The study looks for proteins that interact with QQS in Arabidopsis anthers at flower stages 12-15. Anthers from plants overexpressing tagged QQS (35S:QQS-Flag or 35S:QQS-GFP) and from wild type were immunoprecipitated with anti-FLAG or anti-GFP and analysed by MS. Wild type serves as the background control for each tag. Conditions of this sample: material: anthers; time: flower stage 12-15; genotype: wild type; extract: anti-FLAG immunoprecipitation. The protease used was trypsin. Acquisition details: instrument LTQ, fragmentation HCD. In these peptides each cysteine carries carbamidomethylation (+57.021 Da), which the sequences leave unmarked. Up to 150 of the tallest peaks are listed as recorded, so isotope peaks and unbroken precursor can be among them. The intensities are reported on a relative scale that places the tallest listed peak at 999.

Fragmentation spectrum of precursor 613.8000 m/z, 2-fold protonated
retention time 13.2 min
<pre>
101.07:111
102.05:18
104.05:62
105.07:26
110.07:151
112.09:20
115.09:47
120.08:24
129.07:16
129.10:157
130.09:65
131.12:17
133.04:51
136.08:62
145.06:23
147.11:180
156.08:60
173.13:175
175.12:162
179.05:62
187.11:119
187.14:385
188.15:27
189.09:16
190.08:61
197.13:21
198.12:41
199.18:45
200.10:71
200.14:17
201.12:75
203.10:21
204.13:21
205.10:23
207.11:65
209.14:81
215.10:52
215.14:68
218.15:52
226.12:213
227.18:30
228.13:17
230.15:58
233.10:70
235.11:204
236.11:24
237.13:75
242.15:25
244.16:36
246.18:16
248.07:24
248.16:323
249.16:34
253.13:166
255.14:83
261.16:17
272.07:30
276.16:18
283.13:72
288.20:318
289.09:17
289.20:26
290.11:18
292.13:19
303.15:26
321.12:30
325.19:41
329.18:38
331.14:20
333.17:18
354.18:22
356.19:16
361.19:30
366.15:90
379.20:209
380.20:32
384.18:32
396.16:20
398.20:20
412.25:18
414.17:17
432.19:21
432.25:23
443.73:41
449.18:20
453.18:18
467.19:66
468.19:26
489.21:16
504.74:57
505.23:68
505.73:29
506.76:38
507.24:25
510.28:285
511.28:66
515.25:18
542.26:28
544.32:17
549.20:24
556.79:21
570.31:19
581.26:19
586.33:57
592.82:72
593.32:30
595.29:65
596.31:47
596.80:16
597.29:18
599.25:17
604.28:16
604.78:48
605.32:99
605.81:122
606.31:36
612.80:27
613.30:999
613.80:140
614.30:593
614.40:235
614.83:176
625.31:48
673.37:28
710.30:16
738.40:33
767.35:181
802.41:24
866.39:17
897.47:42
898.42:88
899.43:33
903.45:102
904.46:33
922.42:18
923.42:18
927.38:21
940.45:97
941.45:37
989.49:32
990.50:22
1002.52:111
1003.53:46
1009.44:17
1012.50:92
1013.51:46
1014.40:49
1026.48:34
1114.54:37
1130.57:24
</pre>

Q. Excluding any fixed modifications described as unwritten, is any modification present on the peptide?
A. None to report.

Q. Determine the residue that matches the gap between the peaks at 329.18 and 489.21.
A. The peaks are 160.03 apart, matching cysteine (C) with carbamidomethylation with residue mass 160.03.

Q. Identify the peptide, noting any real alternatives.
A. SLQCIDPHTR, 0.99

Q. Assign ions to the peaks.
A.
510.28,y(4)
173.13,a(2)
175.12,y(1)
110.07,immonium H
613.80,parent(2+)
101.07,immonium Q
898.42,y(7)
201.12,b(2)
505.23,y(8)-17(2+)
511.28,y(4) isotope
504.74,y(8)-18(2+)
133.04,immonium C(cam)
625.31,y(5)
329.18,b(3)
1026.48,y(8)
899.43,y(7) isotope
738.40,y(6)
505.73,y(8)-17(2+) isotope
112.09,immonium R-17
276.16,y(2)
489.21,b(4)

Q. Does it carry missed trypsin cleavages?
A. The peptide contains none.

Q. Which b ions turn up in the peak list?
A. b2, b3 and b4.

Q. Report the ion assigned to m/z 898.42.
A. The signal at m/z 898.42 corresponds to y(7), namely the last 7 residues (CIDPHTR), charge 1+.